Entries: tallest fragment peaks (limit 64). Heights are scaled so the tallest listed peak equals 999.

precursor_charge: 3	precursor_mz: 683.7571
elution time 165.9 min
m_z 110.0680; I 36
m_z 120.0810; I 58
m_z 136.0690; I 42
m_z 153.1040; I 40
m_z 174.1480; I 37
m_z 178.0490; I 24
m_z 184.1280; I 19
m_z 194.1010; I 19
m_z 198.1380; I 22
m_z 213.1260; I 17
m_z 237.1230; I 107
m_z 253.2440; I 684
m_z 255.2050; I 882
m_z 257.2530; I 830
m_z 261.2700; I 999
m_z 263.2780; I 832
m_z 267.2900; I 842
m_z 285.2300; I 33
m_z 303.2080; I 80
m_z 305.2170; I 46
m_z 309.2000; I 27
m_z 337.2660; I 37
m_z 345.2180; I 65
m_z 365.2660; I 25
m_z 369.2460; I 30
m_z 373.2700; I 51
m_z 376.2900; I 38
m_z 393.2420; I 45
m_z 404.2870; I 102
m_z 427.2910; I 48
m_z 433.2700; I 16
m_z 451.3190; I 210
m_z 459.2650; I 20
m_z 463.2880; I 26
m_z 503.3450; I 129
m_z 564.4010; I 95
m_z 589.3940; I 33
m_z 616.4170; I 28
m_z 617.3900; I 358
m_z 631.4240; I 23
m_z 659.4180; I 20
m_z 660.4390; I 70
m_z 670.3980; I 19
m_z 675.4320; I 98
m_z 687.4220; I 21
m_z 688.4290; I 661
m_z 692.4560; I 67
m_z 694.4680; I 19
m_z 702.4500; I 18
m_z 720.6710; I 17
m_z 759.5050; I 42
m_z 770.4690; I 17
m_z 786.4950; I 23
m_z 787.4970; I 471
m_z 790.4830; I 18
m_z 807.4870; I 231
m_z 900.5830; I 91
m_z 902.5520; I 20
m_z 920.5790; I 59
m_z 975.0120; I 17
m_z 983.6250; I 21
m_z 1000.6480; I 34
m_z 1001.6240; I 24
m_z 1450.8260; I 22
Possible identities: {"[TMTpro]-VVNAVLTQIDQIK[TMTpro]": "99%"}
Modifications: a TMTpro tag on the N-terminus and a TMTpro tag on K13
Chemical formula: C80[13C]14H163N19[15N]4O26
Monoisotopic mass: 2048.2491 Da
Error: +0.2 ppm
Intensity explained: 31%
Bond coverage: 12 of 12
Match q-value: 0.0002
Measured neutral mass: 2048.249 Da
Residues whose order the peaks leave open: none
Marked peaks: a1+ at 376.2900 | b1+ at 404.2870 | y1+ at 451.3190 | b2+ at 503.3450 | y2+ at 564.4010 | a3+ at 589.3940 | b3+ at 617.3900 | a4+ at 660.4390 | y3-NH3+ at 675.4320 | b4+ at 688.4290 | y3+ at 692.4560 | a5+ at 759.5050 | b5-NH3+ at 770.4690 | b5+ at 787.4970 | y4+ at 807.4870 | b6+ at 900.5830 | y5-H2O+ at 902.5520 | y5+ at 920.5790 | b7-H2O+ at 983.6250 | b7+ at 1001.6240

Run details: The sample derives from Cricetulus griseus. Recorded for this sample: run type: fraction series; strain: CHO-K1 GS; material: cells; extract: tryptic peptides, high pH reversed-phase fraction; fraction: fraction 4. The digestion used trypsin. Note that the instrument was timsTOF Pro.